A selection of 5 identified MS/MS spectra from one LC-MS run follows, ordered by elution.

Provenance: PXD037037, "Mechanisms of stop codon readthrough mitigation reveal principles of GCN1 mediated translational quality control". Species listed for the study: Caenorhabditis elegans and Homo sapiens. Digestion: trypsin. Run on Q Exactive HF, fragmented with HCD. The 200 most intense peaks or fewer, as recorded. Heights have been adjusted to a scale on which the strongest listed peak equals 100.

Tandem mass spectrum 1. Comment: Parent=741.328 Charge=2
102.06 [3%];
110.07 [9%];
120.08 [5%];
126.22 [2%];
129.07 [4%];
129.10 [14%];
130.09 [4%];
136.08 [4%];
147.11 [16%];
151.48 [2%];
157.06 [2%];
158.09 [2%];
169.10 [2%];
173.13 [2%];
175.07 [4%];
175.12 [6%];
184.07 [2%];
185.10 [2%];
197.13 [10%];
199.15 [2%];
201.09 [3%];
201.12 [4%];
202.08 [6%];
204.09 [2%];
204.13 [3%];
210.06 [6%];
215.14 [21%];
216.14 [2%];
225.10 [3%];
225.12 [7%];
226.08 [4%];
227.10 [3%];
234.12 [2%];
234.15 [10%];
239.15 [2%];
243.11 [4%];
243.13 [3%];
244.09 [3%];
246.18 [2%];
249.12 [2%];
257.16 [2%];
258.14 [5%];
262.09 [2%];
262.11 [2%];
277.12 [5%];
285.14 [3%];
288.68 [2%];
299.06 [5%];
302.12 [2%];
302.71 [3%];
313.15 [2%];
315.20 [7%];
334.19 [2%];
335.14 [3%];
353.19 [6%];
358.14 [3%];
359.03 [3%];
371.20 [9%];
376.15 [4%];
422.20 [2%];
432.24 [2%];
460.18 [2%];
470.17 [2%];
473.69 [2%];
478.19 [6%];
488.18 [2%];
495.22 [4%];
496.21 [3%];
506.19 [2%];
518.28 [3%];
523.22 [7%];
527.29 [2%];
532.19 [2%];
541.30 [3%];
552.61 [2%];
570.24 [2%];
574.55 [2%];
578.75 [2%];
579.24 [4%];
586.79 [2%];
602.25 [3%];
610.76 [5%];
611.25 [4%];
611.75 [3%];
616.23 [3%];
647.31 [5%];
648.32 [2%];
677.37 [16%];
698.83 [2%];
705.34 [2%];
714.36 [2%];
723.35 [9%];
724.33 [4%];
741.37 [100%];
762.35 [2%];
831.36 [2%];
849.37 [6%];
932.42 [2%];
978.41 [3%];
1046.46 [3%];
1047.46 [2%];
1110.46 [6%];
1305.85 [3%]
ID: EIQNM[+15.9949]SDEFHSK as its M+1 isotope
ID confidence: 0.99
Modifications: oxidation on M5 | Formula: C61H93N17O24S | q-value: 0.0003
Explained peaks:
147.11 → y1 +K
234.15 → y2 +S
371.20 → y3 +H
518.28 → y4 +F
647.31 → y5 +E
762.35 → y6 +D
849.37 → y7 +S
243.13 → b2 +EI
1110.46 → b9
129.10 → y1-H2O
130.09 → y1-NH3
831.36 → y7-H2O
978.41 → y8-H2O
1046.46 → y9-CH4SO
610.76 → y10-H2O^2
611.25 → y10-NH3^2
225.12 → b2-H2O
353.19 → b3-H2O
102.06 → a1
215.14 → a2
110.07 → imm H
120.08 → imm F
216.14 → a2 isotope
611.75 → y10-NH3^2 isotope
648.32 → y5 isotope
1047.46 → y9-CH4SO isotope

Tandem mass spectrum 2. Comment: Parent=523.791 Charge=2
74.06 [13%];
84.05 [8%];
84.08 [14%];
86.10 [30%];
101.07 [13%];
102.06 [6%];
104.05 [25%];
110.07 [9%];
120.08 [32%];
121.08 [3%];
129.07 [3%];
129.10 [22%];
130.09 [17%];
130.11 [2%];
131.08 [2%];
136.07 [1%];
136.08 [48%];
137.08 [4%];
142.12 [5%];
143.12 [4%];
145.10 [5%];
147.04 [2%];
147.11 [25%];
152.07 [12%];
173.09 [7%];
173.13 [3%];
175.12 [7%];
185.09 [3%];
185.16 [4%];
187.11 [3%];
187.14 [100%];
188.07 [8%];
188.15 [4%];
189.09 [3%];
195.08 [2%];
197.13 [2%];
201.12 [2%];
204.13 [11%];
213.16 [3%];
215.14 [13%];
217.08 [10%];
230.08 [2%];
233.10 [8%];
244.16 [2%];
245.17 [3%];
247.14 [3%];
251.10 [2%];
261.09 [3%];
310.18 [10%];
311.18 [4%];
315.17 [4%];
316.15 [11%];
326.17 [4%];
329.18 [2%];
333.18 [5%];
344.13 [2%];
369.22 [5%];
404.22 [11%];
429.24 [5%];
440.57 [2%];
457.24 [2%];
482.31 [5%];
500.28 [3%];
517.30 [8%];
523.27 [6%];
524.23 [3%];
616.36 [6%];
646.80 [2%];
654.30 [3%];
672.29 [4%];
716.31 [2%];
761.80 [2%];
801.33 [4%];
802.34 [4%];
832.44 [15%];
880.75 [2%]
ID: TISEVIAQ[+0.9840]GK
ID confidence: 0.98
Modifications: deamidation on Q8 | Formula: C45H79N11O17 | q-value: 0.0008
Explained peaks:
147.11 → y1 +K
204.13 → y2 +G
333.18 → y3 +Q[+0.9840]
404.22 → y4 +A
517.30 → y5 +I
616.36 → y6 +V
832.44 → y8 +SE
215.14 → b2 +TI
129.10 → y1-H2O
130.09 → y1-NH3
187.11 → y2-NH3
315.17 → y3-H2O
316.15 → y3-NH3
500.28 → y5-NH3
197.13 → b2-H2O
74.06 → a1
187.14 → a2
173.13 → internal IS-CO
185.16 → internal VI-CO
189.09 → internal SE-CO
201.12 → internal IS
213.16 → internal VI
217.08 → internal SE
429.24 → internal ISEV
84.05 → imm E-H2O
84.08 → imm K-NH3
86.10 → imm L/I
102.06 → imm E
130.11 → y1-H2O isotope
188.15 → a2 isotope

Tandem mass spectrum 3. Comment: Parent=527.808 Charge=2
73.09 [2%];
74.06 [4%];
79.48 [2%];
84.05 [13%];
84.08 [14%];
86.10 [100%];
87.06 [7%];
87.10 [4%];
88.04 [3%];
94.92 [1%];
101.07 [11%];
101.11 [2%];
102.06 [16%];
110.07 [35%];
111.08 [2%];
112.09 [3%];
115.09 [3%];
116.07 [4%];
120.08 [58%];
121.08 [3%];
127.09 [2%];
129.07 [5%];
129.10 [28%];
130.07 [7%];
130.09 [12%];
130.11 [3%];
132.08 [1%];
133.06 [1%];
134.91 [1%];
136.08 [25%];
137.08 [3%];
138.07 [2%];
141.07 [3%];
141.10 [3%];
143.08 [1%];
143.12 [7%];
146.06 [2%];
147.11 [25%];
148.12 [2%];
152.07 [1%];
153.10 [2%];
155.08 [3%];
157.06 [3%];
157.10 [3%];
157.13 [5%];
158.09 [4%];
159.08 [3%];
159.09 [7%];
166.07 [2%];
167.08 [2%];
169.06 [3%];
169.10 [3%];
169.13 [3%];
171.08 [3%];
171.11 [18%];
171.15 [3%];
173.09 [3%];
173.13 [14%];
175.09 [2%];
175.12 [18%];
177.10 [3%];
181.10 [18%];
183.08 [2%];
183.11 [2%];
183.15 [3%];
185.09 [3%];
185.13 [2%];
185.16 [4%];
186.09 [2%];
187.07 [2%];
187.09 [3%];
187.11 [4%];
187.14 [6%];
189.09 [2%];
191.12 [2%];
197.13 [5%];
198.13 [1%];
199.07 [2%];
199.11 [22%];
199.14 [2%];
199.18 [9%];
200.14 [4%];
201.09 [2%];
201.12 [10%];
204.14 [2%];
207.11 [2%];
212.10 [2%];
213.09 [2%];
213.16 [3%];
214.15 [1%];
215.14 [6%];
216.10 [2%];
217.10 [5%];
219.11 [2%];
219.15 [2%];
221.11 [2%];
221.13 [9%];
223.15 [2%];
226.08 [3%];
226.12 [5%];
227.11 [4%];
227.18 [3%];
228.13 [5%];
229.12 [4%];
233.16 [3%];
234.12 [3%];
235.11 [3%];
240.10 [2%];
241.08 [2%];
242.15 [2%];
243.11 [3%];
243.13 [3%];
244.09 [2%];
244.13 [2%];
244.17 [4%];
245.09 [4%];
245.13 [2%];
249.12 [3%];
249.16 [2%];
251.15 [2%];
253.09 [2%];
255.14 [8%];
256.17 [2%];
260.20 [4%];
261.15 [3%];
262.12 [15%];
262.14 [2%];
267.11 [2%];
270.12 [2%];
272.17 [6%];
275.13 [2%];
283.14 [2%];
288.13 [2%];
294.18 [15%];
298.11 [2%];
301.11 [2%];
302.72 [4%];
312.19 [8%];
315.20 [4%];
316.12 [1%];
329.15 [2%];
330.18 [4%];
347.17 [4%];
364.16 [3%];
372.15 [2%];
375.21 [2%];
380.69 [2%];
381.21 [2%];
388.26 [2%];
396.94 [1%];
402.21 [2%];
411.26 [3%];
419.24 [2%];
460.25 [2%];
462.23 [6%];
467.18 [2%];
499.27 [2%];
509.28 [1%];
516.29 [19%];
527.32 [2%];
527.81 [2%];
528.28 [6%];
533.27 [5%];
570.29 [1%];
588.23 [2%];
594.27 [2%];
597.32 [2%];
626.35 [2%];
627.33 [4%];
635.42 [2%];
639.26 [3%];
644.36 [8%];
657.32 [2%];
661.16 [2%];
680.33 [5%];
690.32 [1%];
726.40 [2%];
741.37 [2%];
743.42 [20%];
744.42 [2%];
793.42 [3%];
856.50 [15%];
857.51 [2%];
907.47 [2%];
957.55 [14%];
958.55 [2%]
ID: PTIVQPFPR
ID confidence: 0.99
Modifications: none | Formula: C50H79N13O12 | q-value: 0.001
Explained peaks:
175.12 → y1 +R
272.17 → y2 +P
419.24 → y3 +F
516.29 → y4 +P
644.36 → y5 +Q
743.42 → y6 +V
856.50 → y7 +I
957.55 → y8 +T
199.11 → b2 +PT
312.19 → b3 +I
411.26 → b4 +V
158.09 → y1-NH3
255.14 → y2-NH3
402.21 → y3-NH3
499.27 → y4-NH3
627.33 → y5-NH3
726.40 → y6-NH3
181.10 → b2-H2O
294.18 → b3-H2O
171.11 → a2
527.81 → prec^2
185.16 → internal IV-CO
187.14 → internal TI-CO
197.13 → internal TI-H2O
198.13 → internal QP-CO
200.14 → internal VQ-CO
213.16 → internal IV
215.14 → internal TI
226.12 → internal QP
228.13 → internal VQ
245.13 → internal PF
74.06 → imm T
84.05 → imm Q-NH3
86.10 → imm L/I
101.07 → imm Q
112.09 → imm R-NH3
120.08 → imm F
87.10 → imm L/I isotope
121.08 → imm F isotope
744.42 → y6 isotope
857.51 → y7 isotope
958.55 → y8 isotope

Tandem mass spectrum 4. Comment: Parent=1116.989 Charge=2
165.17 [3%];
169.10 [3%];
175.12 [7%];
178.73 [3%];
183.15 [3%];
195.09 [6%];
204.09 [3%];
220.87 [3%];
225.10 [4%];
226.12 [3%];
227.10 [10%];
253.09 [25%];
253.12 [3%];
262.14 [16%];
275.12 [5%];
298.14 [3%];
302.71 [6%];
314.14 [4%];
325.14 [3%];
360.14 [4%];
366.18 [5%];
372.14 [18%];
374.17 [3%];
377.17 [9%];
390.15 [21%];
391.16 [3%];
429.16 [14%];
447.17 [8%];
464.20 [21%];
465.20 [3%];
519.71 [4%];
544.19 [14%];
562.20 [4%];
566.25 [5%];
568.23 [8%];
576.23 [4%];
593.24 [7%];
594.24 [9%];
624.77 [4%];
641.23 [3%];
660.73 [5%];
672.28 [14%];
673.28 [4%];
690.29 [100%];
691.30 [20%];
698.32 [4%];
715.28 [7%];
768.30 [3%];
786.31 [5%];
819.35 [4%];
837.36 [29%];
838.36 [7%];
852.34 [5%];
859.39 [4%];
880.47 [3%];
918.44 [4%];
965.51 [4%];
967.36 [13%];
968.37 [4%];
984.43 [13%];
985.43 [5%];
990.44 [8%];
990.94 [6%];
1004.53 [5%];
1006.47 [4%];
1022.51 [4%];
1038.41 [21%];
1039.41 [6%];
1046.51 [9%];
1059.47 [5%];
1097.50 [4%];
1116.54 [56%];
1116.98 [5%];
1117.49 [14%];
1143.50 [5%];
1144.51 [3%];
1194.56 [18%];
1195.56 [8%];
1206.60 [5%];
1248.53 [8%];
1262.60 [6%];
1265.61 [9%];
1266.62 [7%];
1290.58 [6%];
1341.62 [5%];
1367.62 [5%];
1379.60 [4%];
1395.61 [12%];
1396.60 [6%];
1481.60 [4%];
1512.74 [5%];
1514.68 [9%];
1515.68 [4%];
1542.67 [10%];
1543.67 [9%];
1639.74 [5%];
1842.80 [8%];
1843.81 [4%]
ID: DHHGFSGNDAPIFFPESDDK as its M+1 isotope
ID confidence: 0.99
Modifications: none | Formula: C99H134N26O34 | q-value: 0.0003
Explained peaks:
262.14 → y2 +DK
377.17 → y3 +D
464.20 → y4 +S
593.24 → y5 +E
690.29 → y6 +P
837.36 → y7 +F
984.43 → y8 +F
1097.50 → y9 +I
1194.56 → y10 +P
1265.61 → y11 +A
1842.80 → y17
990.44 → y18^2 +H
253.09 → b2 +DH
390.15 → b3 +H
447.17 → b4 +G
594.24 → b5 +F
852.34 → b8 +SGN
967.36 → b9 +D
1038.41 → b10 +A
519.71 → b10^2
568.23 → b11^2 +P
1248.53 → b12 +I
624.77 → b12^2
1395.61 → b13 +F
698.32 → b13^2
1542.67 → b14 +F
1639.74 → b15 +P
360.14 → y3-NH3
672.28 → y6-H2O
673.28 → y6-NH3
819.35 → y7-H2O
372.14 → b3-H2O
429.16 → b4-H2O
576.23 → b5-H2O
225.10 → a2
566.25 → a5
1514.68 → a14
169.10 → internal AP
195.09 → internal HG
227.10 → internal PE
275.12 → internal HH
314.14 → internal PES
374.17 → internal FPE
544.19 → internal PESDD
391.16 → b3 isotope
691.30 → y6 isotope
838.36 → y7 isotope
968.37 → b9 isotope
985.43 → y8 isotope
990.94 → y18^2 isotope
1039.41 → b10 isotope
1195.56 → y10 isotope
1266.62 → y11 isotope
1396.60 → b13 isotope
1515.68 → a14 isotope
1543.67 → b14 isotope
1843.81 → y17 isotope

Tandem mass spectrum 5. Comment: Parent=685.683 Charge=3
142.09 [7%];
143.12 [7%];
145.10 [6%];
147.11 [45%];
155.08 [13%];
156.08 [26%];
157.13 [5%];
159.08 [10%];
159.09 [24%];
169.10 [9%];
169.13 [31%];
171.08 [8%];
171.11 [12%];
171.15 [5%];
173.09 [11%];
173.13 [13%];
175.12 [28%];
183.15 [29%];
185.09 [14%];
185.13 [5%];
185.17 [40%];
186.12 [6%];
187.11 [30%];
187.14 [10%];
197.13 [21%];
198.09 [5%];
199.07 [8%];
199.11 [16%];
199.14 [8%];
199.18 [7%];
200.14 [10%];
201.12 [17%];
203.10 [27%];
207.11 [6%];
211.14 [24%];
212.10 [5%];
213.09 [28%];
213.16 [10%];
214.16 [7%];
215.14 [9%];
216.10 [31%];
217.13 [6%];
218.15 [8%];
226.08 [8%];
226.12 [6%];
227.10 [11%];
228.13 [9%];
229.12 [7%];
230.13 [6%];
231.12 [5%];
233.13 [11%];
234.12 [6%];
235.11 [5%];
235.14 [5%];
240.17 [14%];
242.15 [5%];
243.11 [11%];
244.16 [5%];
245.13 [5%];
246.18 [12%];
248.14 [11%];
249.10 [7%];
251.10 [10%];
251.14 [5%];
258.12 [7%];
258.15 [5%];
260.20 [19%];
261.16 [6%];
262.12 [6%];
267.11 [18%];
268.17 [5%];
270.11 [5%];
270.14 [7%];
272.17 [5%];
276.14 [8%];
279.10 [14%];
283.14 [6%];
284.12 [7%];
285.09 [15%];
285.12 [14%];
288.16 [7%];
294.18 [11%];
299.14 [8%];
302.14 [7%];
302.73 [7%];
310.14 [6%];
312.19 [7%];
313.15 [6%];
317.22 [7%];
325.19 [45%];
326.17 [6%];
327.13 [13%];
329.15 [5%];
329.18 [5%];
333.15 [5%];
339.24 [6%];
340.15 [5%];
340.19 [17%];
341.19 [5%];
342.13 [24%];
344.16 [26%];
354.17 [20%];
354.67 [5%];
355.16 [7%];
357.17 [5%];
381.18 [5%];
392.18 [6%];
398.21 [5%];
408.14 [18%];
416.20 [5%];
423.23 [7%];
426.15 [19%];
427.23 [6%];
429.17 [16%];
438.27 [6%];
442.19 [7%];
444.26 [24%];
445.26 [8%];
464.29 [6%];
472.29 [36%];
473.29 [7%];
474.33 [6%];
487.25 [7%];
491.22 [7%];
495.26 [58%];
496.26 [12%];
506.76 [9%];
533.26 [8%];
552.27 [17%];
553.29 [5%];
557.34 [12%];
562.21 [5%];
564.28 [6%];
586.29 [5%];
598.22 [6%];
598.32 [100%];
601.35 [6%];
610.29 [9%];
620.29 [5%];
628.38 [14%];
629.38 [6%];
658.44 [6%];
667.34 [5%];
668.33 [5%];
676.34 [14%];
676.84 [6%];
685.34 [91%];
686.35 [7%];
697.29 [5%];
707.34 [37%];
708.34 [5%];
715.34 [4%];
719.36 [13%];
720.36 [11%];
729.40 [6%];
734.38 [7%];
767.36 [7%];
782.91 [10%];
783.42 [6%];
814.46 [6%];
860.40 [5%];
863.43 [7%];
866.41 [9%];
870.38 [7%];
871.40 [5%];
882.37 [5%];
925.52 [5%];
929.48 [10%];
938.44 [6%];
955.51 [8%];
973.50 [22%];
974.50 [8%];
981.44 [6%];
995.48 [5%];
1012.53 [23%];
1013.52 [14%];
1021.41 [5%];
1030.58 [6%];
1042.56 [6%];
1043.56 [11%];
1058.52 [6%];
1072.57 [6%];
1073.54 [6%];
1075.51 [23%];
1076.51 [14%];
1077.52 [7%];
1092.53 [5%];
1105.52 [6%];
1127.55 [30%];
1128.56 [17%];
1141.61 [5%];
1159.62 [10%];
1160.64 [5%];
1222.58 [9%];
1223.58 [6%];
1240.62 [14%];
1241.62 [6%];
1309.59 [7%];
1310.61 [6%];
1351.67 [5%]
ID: TNQFPVQIDGPEQHFAVK
ID confidence: 0.99
Modifications: none | Formula: C93H139N25O28 | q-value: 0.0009
Explained peaks:
147.11 → y1 +K
246.18 → y2 +V
317.22 → y3 +A
464.29 → y4 +F
601.35 → y5 +H
729.40 → y6 +Q
955.51 → y8 +PE
1012.53 → y9 +G
506.76 → y9^2
1127.55 → y10 +D
564.28 → y10^2
1240.62 → y11 +I
734.38 → y13^2 +VQ
782.91 → y14^2 +P
216.10 → b2 +TN
344.16 → b3 +Q
491.22 → b4 +F
1351.67 → y12-NH3
676.34 → y12-NH3^2
198.09 → b2-H2O
199.07 → b2-NH3
327.13 → b3-NH3
676.84 → y12-NH3^2 isotope
783.42 → y14^2 isotope
1128.56 → y10 isotope
1241.62 → y11 isotope